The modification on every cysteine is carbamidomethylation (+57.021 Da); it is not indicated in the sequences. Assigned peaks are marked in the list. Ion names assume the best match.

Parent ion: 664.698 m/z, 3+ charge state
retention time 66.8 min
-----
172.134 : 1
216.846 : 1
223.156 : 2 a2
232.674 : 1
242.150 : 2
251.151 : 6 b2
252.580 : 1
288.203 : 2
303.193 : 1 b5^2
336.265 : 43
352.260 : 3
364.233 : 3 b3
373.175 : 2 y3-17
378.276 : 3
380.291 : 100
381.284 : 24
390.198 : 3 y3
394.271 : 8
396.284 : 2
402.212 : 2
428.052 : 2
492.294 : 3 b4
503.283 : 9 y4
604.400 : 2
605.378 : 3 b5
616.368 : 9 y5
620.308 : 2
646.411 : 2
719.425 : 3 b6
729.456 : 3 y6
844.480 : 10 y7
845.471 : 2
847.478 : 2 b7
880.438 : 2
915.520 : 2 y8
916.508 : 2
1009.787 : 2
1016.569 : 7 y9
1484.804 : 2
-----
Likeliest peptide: LHLQLNQETADLLLNEK - secure, 99%
Chemical formula: C87H146N24O29
Calculated mass: 1991.0688 Da
Bonds covered: 13 of 16
Order taken from the database: L1-H2, N15-K17

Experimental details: The sample material stems from Homo sapiens. The sample: strain: U2OS; extract: His10-SUMO-2 conjugate purification (denaturing). Enzymatic digestion was performed using trypsin. The technique used to fragment the peptides was HCD.